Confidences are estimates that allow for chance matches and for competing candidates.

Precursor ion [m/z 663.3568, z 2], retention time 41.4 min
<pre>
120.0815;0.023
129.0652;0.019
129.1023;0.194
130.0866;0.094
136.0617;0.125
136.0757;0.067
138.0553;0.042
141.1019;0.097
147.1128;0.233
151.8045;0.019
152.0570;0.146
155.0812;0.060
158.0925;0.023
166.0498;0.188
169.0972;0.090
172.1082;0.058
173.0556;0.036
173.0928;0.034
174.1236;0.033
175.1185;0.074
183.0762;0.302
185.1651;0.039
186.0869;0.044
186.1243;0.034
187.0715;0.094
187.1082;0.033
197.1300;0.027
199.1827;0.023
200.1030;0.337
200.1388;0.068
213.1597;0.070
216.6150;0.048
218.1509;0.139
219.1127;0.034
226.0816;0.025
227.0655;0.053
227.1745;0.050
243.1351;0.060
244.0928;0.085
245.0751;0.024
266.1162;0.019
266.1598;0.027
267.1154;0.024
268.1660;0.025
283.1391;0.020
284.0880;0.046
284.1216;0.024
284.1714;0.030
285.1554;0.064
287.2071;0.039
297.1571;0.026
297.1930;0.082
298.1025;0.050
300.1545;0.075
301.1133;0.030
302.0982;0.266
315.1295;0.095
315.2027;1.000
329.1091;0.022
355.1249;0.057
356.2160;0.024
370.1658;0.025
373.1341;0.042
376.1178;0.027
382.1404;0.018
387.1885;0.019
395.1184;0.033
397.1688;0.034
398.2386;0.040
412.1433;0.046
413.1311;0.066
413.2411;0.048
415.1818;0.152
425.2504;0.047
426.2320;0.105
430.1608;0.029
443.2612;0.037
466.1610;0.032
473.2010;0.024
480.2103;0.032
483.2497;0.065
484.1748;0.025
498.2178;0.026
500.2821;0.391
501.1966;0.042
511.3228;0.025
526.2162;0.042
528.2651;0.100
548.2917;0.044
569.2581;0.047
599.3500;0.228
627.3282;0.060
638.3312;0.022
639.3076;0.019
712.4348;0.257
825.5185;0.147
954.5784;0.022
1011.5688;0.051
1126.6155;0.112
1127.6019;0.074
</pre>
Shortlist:
1. AQDGEILVGQPAK, probability 99%
Modified residues: none
Calculated mass: 1324.6987 Da
Precursor error: +0.3 ppm
Share of listed intensity explained: 70%
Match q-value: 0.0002
Source protein: Chaperone protein DnaK (dnaK, B4F2V5)
Residues: 43-55
Organism: Proteus mirabilis
Specificity: one end was not made by the enzyme
Order not fixed by the main ion series: A1-Q2, G4-E5
Interpreted peaks: 129.1023 -> y1-18; 130.0866 -> y1-17; 141.1019 -> int. PA-28; 147.1128 -> y1; 158.0925 -> int. GQ-28; 169.0972 -> int. PA; 172.1082 -> a2; 173.0556 -> int. DG; 183.0762 -> b2-17; 185.1651 -> int. LV-28; 186.0869 -> int. GQ; 187.0715 -> int. GE; 200.1030 -> b2; 200.1388 -> y2-18; 213.1597 -> int. LV; 218.1509 -> y2; 227.1745 -> int. IL; 243.1351 -> int. EI; 244.0928 -> int. QD; 283.1391 -> int. GQP; 284.0880 -> int. DGE-18; 285.1554 -> int. VGQ; 297.1571 -> int. QPA; 297.1930 -> y3-18; 298.1025 -> b3-17; 300.1545 -> int. GEI; 301.1133 -> int. QDG; 302.0982 -> int. DGE; 315.1295 -> b3; 315.2027 -> y3; 355.1249 -> b4-17; 356.2160 -> int. EIL; 398.2386 -> int. LVGQ; 413.2411 -> int. GEIL; 415.1818 -> int. DGEI; 425.2504 -> y4-18; 426.2320 -> y4-17; 443.2612 -> y4; 473.2010 -> a5; 500.2821 -> y5; 501.1966 -> b5; 599.3500 -> y6; 712.4348 -> y7; 825.5185 -> y8; 1126.6155 -> y11

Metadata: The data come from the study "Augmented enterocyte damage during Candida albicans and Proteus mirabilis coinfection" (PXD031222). Species listed for the study: Candida albicans and Proteus mirabilis HI4320. Conditions of this sample: strain: HI4320; medium: KBM cell culture medium; treatment: none (unconditioned medium); time: 5 h. The proteins had been digested by trypsin. Data were collected on Q Exactive HF.